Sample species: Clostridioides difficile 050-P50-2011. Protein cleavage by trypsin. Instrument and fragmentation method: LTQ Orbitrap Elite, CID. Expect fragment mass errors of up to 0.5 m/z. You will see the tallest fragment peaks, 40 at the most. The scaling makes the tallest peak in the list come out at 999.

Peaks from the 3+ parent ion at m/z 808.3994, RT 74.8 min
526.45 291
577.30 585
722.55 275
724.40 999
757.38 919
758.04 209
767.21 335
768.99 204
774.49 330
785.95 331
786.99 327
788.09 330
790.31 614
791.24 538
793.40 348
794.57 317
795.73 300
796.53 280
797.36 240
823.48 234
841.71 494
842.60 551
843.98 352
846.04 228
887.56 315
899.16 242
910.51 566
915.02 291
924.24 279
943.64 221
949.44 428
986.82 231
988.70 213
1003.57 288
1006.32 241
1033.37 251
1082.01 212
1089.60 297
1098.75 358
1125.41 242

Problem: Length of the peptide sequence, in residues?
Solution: 22 amino acid residues.

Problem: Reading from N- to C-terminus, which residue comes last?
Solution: R (arginine).

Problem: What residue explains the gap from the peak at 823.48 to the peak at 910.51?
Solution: Observed 87.03, residue mass 87.03, matched to serine (S).

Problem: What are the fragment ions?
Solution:
ion	m/z
y5	577.30
y6	724.40
y7	823.48
y8	910.51
y14²⁺	768.99
y15²⁺	842.60
y16²⁺	899.16
y17²⁺	949.44
y18²⁺	1006.32
y20²⁺	1098.75
b5	526.45
b8	887.56
b14²⁺	757.38
b17²⁺	924.24
b20²⁺	1082.01
b21²⁺	1125.41
y20-H2O²⁺	1089.60
b7-H2O	722.55
b17-H2O²⁺	915.02
b18-H2O²⁺	943.64

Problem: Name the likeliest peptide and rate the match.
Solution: {"NLNALTIM[+15.9949]VNEGNLSVFGEESR": "confident"}